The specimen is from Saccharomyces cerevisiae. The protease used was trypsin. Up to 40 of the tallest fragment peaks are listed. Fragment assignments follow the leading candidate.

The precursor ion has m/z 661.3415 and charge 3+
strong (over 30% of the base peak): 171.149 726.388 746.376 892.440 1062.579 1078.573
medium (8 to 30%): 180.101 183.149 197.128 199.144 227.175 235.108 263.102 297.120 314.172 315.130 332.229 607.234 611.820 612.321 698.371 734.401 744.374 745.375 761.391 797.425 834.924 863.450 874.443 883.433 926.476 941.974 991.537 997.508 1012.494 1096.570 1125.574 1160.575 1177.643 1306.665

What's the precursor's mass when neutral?
1981.003 Da, where the mass equals 3 times (m/z − 1.00728).

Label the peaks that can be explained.
171.149 = a2 | 892.440 = y16^2 | 1078.573 = y10 | 761.391 = y14^2 | 1177.643 = y11 | 199.144 = b2 | 834.924 = y15^2 | 941.974 = y17^2 | 314.172 = b3 | 235.108 = internal FS | 863.450 = y8 | 883.433 = y16-H2O^2 | 734.401 = y7 | 263.102 = internal DF | 332.229 = y3 | 991.537 = y9

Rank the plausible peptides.
  VVDFSQEVSKETATEGKK, 99%